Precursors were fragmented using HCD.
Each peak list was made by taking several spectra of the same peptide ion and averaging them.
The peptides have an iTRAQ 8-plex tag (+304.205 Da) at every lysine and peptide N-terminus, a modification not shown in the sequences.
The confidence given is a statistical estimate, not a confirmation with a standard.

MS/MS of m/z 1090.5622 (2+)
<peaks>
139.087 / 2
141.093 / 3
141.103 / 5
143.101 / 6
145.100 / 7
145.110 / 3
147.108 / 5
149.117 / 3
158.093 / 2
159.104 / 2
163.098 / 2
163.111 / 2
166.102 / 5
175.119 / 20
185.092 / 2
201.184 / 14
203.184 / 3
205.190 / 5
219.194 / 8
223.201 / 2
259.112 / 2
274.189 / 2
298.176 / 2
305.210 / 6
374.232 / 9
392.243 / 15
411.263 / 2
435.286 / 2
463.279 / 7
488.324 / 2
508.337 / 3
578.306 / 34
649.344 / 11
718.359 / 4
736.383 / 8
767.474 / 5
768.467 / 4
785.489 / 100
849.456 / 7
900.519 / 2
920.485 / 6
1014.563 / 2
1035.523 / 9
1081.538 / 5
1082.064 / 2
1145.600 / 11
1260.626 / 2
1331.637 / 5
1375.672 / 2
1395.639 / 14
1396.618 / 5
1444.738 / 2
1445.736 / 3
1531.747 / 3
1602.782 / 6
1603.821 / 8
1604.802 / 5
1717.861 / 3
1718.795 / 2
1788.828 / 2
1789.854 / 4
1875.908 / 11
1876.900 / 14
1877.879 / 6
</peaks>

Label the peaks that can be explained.
m/z 175.119: y1
m/z 274.189: y2
m/z 488.324: y4
m/z 785.489: y7
m/z 900.519: y8
m/z 1014.563: y9
m/z 1145.600: y10
m/z 1260.626: y11
m/z 1331.637: y12
m/z 1444.738: y13
m/z 1531.747: y14
m/z 1602.782: y15
m/z 1717.861: y16
m/z 1788.828: y17
m/z 392.243: b1
m/z 463.279: b2
m/z 578.306: b3
m/z 649.344: b4
m/z 736.383: b5
m/z 849.456: b6
m/z 920.485: b7
m/z 1035.523: b8
m/z 1395.639: b11
m/z 158.093: y1-NH3
m/z 767.474: y7-H2O
m/z 768.467: y7-NH3
m/z 718.359: b5-H2O
m/z 435.286: a2
m/z 1081.538: precursor-H2O²⁺
m/z 1082.064: precursor-NH3²⁺
m/z 185.092: internal PS
m/z 298.176: internal PSL
m/z 411.263: internal PSLI
m/z 305.210: cleaved tag
m/z 1445.736: y13 isotope
m/z 1789.854: y17 isotope

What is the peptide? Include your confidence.
- SADASLADMNDPSLITVR (confidence 99%)

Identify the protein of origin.
Protein HemX (hemX, P09127), residues 164 to 181.